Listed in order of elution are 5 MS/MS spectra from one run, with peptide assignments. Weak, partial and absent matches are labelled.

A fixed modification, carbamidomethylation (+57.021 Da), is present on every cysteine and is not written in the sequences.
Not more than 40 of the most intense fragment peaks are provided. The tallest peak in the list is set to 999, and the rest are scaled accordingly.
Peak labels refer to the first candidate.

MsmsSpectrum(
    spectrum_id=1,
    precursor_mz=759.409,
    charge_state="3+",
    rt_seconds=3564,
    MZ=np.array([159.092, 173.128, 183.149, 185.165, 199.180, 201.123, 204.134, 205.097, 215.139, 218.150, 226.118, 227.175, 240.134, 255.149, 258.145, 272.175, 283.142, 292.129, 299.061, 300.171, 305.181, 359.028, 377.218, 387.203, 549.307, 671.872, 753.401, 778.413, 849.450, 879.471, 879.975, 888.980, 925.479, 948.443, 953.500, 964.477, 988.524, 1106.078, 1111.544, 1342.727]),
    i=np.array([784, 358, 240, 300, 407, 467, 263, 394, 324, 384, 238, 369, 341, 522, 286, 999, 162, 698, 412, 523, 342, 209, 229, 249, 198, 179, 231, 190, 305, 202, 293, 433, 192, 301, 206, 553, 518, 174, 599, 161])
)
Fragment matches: y2 +GK at 204.13, y3 +T at 305.18, y12 at 1342.73, y12^2 at 671.87, y13^2 +Y at 753.40, y16^2 +GTI at 888.98, y18^2 +AQ at 988.52, b2 +WL at 300.17, y4-NH3^2 at 201.12, y5-NH3^2 at 258.15, y16-H2O^2 at 879.98, a2 at 272.18, immonium W at 159.09
Best match: WLAQGTIYPDRIESLNITGK via the M+1 peak
Confidence in the match: 90%
Modifications: none; Order not shown by the fragments: W1-L2, A3-Q4, G5-I7, P9-I17, G19-K20

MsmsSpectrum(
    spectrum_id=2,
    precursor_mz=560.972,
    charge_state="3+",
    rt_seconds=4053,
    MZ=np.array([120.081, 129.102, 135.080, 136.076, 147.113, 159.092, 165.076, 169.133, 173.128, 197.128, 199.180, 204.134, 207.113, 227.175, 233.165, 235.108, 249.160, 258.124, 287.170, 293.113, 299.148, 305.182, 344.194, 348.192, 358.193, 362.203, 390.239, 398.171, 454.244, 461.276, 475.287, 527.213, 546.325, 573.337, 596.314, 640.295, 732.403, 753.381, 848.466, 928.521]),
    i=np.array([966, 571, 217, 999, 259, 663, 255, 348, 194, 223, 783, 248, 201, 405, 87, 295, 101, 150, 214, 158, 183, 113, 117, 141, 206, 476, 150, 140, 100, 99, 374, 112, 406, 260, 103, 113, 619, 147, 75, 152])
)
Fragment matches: y1 +K at 147.11, y3 +GT at 305.18, y4 +G at 362.20, y7 +EVY at 753.38, b9 at 928.52, y1-H2O at 129.10, y3-H2O at 287.17, y4-H2O at 344.19, a2 at 249.16, immonium Y at 136.08
Best match: YLGVPLLGDEVYGGTK
Confidence in the match: 30%

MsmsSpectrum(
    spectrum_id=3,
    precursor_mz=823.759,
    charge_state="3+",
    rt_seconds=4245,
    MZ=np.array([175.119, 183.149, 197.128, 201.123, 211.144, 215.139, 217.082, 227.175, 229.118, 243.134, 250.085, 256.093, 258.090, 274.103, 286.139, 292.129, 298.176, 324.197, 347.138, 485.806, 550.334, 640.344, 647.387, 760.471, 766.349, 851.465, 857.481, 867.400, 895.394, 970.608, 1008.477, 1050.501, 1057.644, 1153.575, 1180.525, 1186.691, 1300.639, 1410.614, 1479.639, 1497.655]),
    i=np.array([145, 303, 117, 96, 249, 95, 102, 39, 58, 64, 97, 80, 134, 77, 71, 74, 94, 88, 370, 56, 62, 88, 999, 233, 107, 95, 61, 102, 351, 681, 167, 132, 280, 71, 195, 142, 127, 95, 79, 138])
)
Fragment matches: y1 +R at 175.12, y4 +LYV at 550.33, y5 +P at 647.39, y5^2 at 324.20, y6 +I at 760.47, y8 +PI at 970.61, y8^2 at 485.81, y9 +S at 1057.64, y10 +E at 1186.69, b6 at 766.35, b7 +E at 895.39, b8 +I at 1008.48, b10 +GD at 1180.53, b12 +TE at 1410.61, b13 +S at 1497.66, b13-H2O at 1479.64, a7 at 867.40, int PI-CO at 183.15, int PI at 211.14, int EI-CO at 215.14, int DT at 217.08, int II at 227.18, int EI at 243.13, int GDT-H2O at 256.09, int GDT at 274.10, int IGD at 286.14, int SPI at 298.18
Best match: FREEGFEIGDTESPIIPLYVR via the M+2 peak
Confidence in the match: 99%
Modifications: none; Order not shown by the fragments: F1-F6, G9-D10, P14-I15, L18-V20

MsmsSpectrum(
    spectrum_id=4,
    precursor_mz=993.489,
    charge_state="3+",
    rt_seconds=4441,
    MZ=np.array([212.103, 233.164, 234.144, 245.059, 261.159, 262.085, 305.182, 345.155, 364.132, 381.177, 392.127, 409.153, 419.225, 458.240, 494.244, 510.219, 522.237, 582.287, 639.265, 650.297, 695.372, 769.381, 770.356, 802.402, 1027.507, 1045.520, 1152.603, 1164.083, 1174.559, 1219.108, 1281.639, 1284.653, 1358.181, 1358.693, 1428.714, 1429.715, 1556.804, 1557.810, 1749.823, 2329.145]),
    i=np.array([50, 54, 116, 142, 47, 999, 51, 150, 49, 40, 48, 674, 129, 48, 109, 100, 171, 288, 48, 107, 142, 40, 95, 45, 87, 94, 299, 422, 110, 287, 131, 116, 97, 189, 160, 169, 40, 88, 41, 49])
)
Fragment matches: y2 +SK at 234.14, y3 +A at 305.18, y4 +N at 419.23, y5 +Y at 582.29, y6 +I at 695.37, y10 at 1152.60, y11 +E at 1281.64, y12 +F at 1428.71, y13 +K at 1556.80, b2 +NM[Oxidation] at 262.09, b3 +F at 409.15, b4 +I at 522.24, b5 +Q at 650.30, y21-NH3^2 at 1219.11, b2-NH3 at 245.06, b3-CH4SO at 345.16, b3-NH3 at 392.13, b4-CH4SO at 458.24, a4 at 494.24, int PN at 212.10, int FI-CO at 233.16, int FI at 261.16, y12 isotope at 1429.72, y13 isotope at 1557.81
Best match: NM[Oxidation]FIQPTAEELEKFEPNFVIYNASK via the M+3 peak
Confidence in the match: 75%
Next best: NM[Oxidation]FIQ[Deamidated]PTAEELEKFEPNFVIYNASK via the M+2 peak - 15%; NM[Oxidation]FIQPTAEELEKFEPN[Deamidated]FVIYNASK via the M+2 peak - 5%

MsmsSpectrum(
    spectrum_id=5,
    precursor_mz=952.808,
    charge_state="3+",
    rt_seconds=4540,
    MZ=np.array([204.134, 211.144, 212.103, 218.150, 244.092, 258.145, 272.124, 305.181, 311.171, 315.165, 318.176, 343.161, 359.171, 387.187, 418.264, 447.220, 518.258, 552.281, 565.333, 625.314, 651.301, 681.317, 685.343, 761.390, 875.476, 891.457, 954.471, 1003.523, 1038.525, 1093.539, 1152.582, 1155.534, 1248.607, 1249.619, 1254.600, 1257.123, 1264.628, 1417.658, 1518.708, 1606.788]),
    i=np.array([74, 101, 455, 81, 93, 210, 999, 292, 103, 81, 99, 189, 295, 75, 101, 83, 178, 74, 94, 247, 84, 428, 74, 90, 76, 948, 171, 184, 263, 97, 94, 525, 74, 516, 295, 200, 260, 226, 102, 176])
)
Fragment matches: y2 +GK at 204.13, y3 +N at 318.18, y4 +E at 447.22, y5 +A at 518.26, y6 +Y at 681.32, y8 +PI at 891.46, y9 +F at 1038.53, y11 +PN at 1249.62, y11^2 at 625.31, y23^2 at 1257.12, b3 +GVD at 272.12, b4 +A at 343.16, b12^2 at 552.28, b16 at 1606.79, y19-NH3^2 at 1093.54, y23-NH3^2 at 1248.61, a4 at 315.17, int PI at 211.14, int NP at 212.10, int EN at 244.09, int PGGV at 311.17, int FNP at 359.17
Best match: GVDAPGGVLEHALEFNPNFPIYAENGK via the M+1 peak
Confidence in the match: 90%
Modifications: none; Order not shown by the fragments: G1-D3, P5-A12, L13-N16, P17-N18, P20-I21, G26-K27

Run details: Digestion of the proteins employed trypsin. The instrument was Q Exactive HF.